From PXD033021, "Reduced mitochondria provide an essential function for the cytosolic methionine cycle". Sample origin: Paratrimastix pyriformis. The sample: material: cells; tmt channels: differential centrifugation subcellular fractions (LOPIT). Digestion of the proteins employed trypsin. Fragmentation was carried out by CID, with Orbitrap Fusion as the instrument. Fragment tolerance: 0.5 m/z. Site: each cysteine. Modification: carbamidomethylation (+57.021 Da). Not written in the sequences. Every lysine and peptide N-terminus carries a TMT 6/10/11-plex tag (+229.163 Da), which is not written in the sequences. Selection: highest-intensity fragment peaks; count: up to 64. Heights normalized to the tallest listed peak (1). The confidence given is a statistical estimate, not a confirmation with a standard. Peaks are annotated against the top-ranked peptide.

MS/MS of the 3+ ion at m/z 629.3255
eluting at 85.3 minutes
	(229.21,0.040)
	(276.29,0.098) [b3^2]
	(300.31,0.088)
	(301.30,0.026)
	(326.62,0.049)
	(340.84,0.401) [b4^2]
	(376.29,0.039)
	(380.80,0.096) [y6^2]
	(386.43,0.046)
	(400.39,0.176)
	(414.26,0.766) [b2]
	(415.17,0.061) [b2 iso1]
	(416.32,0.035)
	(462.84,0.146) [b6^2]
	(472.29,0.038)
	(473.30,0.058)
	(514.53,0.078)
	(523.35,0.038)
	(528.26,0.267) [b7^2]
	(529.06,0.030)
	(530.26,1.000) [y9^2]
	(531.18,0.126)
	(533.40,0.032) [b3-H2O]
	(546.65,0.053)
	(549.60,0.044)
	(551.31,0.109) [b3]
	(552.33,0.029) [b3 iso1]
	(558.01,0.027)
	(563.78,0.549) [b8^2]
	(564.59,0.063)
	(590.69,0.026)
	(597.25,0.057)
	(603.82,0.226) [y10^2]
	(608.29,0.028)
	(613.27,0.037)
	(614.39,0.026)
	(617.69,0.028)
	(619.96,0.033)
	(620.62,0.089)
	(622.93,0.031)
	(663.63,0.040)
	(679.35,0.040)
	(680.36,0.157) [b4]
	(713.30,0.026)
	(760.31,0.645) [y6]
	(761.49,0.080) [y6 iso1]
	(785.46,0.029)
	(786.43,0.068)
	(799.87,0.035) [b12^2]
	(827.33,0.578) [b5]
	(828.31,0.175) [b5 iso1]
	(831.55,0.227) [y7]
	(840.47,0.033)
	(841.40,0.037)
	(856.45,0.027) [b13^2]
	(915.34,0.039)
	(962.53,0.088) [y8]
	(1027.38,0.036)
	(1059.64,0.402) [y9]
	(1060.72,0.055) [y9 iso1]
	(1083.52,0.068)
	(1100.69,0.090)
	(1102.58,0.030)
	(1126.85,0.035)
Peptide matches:
#1 AIHEFPMAPCNTIR	99%
Formula: C80[13C]4H133N22[15N]O22S2 | Intensity explained: 76% | Bond coverage: 9 of 13 | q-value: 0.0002 | Protein match: Eukaryotic translation initiation factor 2A (PAPYR_1097, A0ABQ8UXZ4) | Position in protein: 385-398 | Taxon: Paratrimastix pyriformis | Precursor neutral mass: 1884.955 Da | Residues the ladder does not order: A1-I2, P9-T12